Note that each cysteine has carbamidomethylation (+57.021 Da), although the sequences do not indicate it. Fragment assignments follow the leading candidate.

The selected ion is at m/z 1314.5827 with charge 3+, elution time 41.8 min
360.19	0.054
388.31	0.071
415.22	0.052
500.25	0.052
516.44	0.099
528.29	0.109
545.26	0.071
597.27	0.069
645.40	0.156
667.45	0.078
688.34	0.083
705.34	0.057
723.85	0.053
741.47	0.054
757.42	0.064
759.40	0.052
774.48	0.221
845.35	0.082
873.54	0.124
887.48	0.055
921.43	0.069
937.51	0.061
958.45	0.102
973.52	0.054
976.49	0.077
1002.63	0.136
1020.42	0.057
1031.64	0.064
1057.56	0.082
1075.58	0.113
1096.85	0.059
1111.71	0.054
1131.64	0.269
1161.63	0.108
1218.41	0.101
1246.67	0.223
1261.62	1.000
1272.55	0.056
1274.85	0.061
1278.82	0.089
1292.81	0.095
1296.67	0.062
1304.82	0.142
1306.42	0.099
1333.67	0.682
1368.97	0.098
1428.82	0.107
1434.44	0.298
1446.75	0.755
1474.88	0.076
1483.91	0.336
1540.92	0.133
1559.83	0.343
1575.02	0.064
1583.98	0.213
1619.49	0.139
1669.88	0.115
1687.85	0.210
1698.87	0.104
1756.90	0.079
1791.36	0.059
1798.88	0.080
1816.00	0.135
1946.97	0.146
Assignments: 388.31 [y3 +NVR]; 516.44 [y4 +K]; 645.40 [y5 +E]; 774.48 [y6 +E]; 873.54 [y7 +V]; 1002.63 [y8 +E]; 1131.64 [y9 +E]; 1246.67 [y10 +D]; 1333.67 [y11 +S]; 667.45 [y11++]; 1446.75 [y12 +L]; 723.85 [y12++]; 1559.83 [y13 +I]; 1687.85 [y14 +Q]; 1816.00 [y15 +Q]; 1946.97 [y16 +M]; 1031.64 [y17++ +D]; 1161.63 [y19++ +EM]; 1218.41 [y20++ +I]; 1368.97 [y23++ +EGD]; 1434.44 [y24++ +M]; 1483.91 [y25++ +V]; 1583.98 [y27++ +SI]; 1619.49 [y28++ +A]; 360.19 [b4]; 545.26 [b6 +AN]; 705.34 [b7 +C]; 976.49 [b10 +ASI]; 1075.58 [b11 +V]; 757.42 [y6-NH3]; 1428.82 [y12-H2O]; 1669.88 [y14-H2O]; 1798.88 [y15-NH3]; 1474.88 [y25-H2O++]; 1575.02 [y27-H2O++]; 528.29 [b6-NH3]; 759.40 [b8-NH3]; 845.35 [b9-H2O]; 958.45 [b10-H2O]; 1057.56 [b11-H2O]; 688.34 [y17+++ or b7-NH3]
Proposed peptide: AGACANCASIVMEGDIEMDMQQILSDEEVEEKNVR
Assignment confidence: firm, 99%
Formula: C158H261N45O62S5; Mass error: +0.1 ppm; Explained intensity: 71%; Residues whose order the peaks leave open: A1-C4, A5-N6, S9-I10, E13-D15, E17-M18, N33-R35

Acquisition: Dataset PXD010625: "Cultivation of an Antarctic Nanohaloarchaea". Experimental condition: run type: fraction series; organism: Candidatus Nanohaloarchaeum antarcticus with Halorubrum lacusprofundi (enrichment co-culture); material: cells (whole cell protein extract); extract: SDS-PAGE gel slice, in-gel trypsin digest; fraction: gel slice below 52 kDa. The protease here was trypsin. Data were collected on Orbitrap Fusion Lumos. Fragments were measured at unit resolution, so match them within 0.5 m/z.